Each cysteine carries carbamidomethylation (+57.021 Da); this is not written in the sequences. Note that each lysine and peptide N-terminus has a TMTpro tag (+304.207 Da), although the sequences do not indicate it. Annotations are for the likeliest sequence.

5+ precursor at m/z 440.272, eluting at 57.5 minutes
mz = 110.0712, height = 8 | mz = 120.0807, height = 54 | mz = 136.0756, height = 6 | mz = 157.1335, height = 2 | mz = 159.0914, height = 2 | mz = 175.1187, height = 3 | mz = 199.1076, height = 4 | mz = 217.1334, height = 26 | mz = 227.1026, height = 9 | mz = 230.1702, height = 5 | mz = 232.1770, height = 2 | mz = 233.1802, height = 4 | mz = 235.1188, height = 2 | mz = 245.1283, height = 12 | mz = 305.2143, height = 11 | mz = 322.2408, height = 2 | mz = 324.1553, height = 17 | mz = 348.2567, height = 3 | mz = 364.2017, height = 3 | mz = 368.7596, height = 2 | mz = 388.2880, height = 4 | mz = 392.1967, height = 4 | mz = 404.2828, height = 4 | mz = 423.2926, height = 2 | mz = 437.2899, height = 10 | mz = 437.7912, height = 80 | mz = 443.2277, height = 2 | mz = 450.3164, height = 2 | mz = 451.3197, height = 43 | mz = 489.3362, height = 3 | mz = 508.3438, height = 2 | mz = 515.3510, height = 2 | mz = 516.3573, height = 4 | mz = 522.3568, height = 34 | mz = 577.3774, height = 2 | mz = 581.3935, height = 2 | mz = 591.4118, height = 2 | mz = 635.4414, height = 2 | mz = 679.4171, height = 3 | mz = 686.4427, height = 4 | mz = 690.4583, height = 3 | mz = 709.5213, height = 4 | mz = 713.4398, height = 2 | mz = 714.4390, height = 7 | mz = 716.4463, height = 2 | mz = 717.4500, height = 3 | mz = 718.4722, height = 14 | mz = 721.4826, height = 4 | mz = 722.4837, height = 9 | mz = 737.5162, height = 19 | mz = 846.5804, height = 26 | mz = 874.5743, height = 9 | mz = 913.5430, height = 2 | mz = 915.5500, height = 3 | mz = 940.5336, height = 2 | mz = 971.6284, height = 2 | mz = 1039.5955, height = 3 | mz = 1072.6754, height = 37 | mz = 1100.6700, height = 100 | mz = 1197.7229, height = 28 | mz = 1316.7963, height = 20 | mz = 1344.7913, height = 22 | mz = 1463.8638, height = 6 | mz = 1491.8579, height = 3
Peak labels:
mz,ion
1100.6700,b_4
437.7912,b_2^2
120.0807,imm(F)
451.3197,y_1
1072.6754,a_4
522.3568,y_2
1197.7229,b_5
217.1334,internal-PF-28
846.5804,a_2
1344.7913,b_6
1316.7963,a_6
737.5162,b_1
324.1553,internal-PEP
245.1283,internal-PF
305.2143,tag ion
874.5743,b_2
227.1026,internal-PE
110.0712,imm(H)
1463.8638,a_7
199.1076,internal-PE-28
709.5213,a_1
392.1967,internal-PFF
1491.8579,b_7
635.4414,y_3
235.1188,internal-HP
971.6284,b_3
Interpretation: KHPEPFFALAK
ID confidence: 0.99
Mods: only the fixed ones | Share of listed intensity explained: 81% | Cleavages seen: 10 of 10 | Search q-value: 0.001 | Precursor neutral mass: 2196.324 Da

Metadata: Source organism: Rattus norvegicus. Experimental condition: material: hippocampus; time: aged (70 weeks old at start); tmt mix: ethanol gavage and water gavage rats; fraction: 19. The digestion used trypsin. Acquisition instrument: Q Exactive HF.